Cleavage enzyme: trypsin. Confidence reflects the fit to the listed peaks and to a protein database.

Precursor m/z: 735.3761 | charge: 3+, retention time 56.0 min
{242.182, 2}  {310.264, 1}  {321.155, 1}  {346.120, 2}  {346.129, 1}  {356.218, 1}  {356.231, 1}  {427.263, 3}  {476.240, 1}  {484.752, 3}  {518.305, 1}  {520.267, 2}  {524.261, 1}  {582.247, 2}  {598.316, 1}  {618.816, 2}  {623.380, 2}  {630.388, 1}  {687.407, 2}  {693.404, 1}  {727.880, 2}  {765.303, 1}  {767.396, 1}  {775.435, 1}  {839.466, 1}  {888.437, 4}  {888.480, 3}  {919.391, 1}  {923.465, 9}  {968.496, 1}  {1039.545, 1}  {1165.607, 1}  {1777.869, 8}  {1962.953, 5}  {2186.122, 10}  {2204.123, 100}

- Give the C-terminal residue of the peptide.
  Arginine, symbol R.

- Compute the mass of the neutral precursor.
  Result 2203.106 Da; calc: (m/z − 1.00728) × 3.

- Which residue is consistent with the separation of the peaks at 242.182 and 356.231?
  Peak-to-peak difference 114.049; matches asparagine (N), residue mass 114.043.

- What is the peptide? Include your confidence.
  KLNAPVSEEALEGVDKYWR
Match confidence: very high, 99%

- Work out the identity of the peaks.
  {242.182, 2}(b2)  {310.264, 1}(?)  {321.155, 1}(?)  {346.120, 2}(internal-SEE)  {346.129, 1}(?)  {356.218, 1}(?)  {356.231, 1}(b3)  {427.263, 3}(b4)  {476.240, 1}(b9-NH3(2+))  {484.752, 3}(b9(2+))  {518.305, 1}(?)  {520.267, 2}(b10(2+))  {524.261, 1}(y3)  {582.247, 2}(?)  {598.316, 1}(?)  {618.816, 2}(y10(2+))  {623.380, 2}(b6)  {630.388, 1}(?)  {687.407, 2}(?)  {693.404, 1}(b7-NH3)  {727.880, 2}(?)  {765.303, 1}(?)  {767.396, 1}(y5)  {775.435, 1}(?)  {839.466, 1}(b8)  {888.437, 4}(?)  {888.480, 3}(?)  {919.391, 1}(?)  {923.465, 9}(y7)  {968.496, 1}(b9)  {1039.545, 1}(b10)  {1165.607, 1}(y9)  {1777.869, 8}(y15)  {1962.953, 5}(y17)  {2186.122, 10}(?)  {2204.123, 100}(precursor)

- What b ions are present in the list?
  b2, b3, b4, b6, b8, b9 and b10.